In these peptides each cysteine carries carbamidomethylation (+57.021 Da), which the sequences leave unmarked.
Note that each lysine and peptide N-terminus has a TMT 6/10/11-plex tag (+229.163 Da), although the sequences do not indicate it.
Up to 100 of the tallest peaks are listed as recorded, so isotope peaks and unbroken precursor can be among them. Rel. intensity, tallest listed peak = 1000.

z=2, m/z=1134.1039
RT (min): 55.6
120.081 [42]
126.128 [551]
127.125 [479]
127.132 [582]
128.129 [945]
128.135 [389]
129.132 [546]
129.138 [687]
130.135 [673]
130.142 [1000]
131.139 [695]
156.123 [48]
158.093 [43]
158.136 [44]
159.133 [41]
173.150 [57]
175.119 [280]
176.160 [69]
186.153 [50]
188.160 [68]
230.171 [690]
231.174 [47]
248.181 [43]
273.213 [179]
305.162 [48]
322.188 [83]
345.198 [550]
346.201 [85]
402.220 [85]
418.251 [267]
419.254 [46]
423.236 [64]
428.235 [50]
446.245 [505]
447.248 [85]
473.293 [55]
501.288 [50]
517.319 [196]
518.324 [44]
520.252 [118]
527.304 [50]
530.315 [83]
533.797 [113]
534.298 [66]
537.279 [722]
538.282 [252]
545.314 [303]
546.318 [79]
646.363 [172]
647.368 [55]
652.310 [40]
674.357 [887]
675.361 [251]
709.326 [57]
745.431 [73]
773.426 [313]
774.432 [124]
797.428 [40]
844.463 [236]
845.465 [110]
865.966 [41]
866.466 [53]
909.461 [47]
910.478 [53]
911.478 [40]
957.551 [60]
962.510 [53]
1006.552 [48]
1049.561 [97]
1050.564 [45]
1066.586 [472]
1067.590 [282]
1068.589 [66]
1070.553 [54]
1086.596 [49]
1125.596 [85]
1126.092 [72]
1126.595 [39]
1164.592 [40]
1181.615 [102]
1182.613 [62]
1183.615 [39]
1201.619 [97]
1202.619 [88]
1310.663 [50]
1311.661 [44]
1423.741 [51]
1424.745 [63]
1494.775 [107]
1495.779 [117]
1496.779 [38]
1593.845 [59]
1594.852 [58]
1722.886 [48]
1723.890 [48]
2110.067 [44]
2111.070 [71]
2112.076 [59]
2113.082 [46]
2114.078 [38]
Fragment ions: 120.081 imm(F), 126.128 tag reporter, 127.125 tag reporter, 127.132 tag reporter, 128.129 tag reporter, 128.135 tag reporter, 129.132 tag reporter, 129.138 tag reporter, 130.135 tag reporter, 130.142 tag reporter, 131.139 tag reporter, 158.093 y1-NH3, 175.119 y1, 230.171 whole tag, 231.174 whole tag isotope, 305.162 y2-NH3, 322.188 y2, 345.198 b1, 346.201 b1 isotope, 418.251 a2, 419.254 a2 isotope, 423.236 y3, 428.235 b2-H2O, 446.245 b2, 447.248 b2 isotope, 473.293 internal-DK, 517.319 a3, 518.324 a3 isotope, 520.252 y4-NH3, 527.304 b3-H2O, 530.315 internal-DKG, 537.279 y4, 538.282 y4 isotope, 545.314 b3, 546.318 b3 isotope, 646.363 a4, 647.368 a4 isotope, 652.310 y5, 674.357 b4, 675.361 b4 isotope, 709.326 y6, 745.431 a5, 773.426 b5, 774.432 b5 isotope, 797.428 y12²⁺, 844.463 b6, 845.465 b6 isotope, 865.966 b12²⁺, 866.466 b12²⁺ isotope, 957.551 b7, 1049.561 y7-NH3, 1050.564 y7-NH3 isotope, 1066.586 y7, 1067.590 y7 isotope, 1068.589 y7 2nd isotope, 1086.596 b8, 1125.596 prec-NH3²⁺, 1126.092 prec-NH3²⁺ isotope, 1126.595 prec-NH3²⁺ 2nd isotope, 1164.592 y8-NH3, 1181.615 y8, 1182.613 y8 isotope, 1183.615 y8 2nd isotope, 1201.619 b9, 1202.619 b9 isotope, 1310.663 y9, 1311.661 y9 isotope, 1423.741 y10, 1424.745 y10 isotope, 1494.775 y11, 1495.779 y11 isotope, 1496.779 y11 2nd isotope, 1593.845 y12, 1594.852 y12 isotope, 1722.886 y13, 1723.890 y13 isotope
Possible identities:
- DTVEVALEDKGDNTFR - firm
Elemental formula: C92[13C]8H161N23[15N]2O34 | Theoretical neutral mass: 2266.1847 Da | Intensity explained: 92% | Backbone bonds with an ion: 15 of 15 | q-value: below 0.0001 | From protein: Filamin-C (Flnc, Q8VHX6) | Position in protein: 423-438 | Species: Mus musculus | Neutral mass: 2266.193 Da

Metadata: The sample material stems from Mus musculus. Enzyme: trypsin. Acquisition was done on Q Exactive HF.